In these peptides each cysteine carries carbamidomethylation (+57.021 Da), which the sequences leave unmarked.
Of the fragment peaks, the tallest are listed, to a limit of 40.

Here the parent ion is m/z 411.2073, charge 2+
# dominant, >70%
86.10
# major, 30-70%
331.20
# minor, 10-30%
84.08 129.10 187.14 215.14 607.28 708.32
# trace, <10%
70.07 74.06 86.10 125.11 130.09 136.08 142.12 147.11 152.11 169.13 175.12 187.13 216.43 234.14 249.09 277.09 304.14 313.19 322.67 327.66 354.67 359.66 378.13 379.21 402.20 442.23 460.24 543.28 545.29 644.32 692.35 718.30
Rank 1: LTM(+15.99)EPSK
Confidence: 0.99
PTMs: oxidation on M3 | Precursor error: -0.0 ppm | Bonds covered: 6 of 6 | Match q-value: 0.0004 | Protein: Dihydrolipoyl dehydrogenase (GCSL, D8LBF4) | Neutral mass: 820.400 Da | Residues the ladder does not order: none
Marked peaks:
147.11: y1
234.14: y2
331.20: y3
460.24: y4
607.28: y5
304.14: y5++
708.32: y6
354.67: y6++
215.14: b2
129.10: y1-H2O
130.09: y1-NH3
313.19: y3-H2O
442.23: y4-H2O
543.28: y5-CH4SO
644.32: y6-CH4SO
322.67: y6-CH4SO++
187.14: a2
379.21: p-CH4SO++
402.20: p-H2O++
249.09: internal TM(+15.99)
277.09: internal M(+15.99)E
378.13: internal TM(+15.99)E
70.07: Imm-P
74.06: Imm-T
84.08: Imm-K-NH3
86.10: Imm-L/I

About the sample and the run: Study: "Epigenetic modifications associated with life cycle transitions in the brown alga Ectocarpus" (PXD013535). The material is from Ectocarpus siliculosus. Sample details: strain: Ec32; material: histones from isolated nuclei; extract: acid-extracted histones, SDS-PAGE gel band, protease digest. Digestion enzyme: trypsin. For these measurements the instrument was Q Exactive HF-X and fragmentation was done by HCD.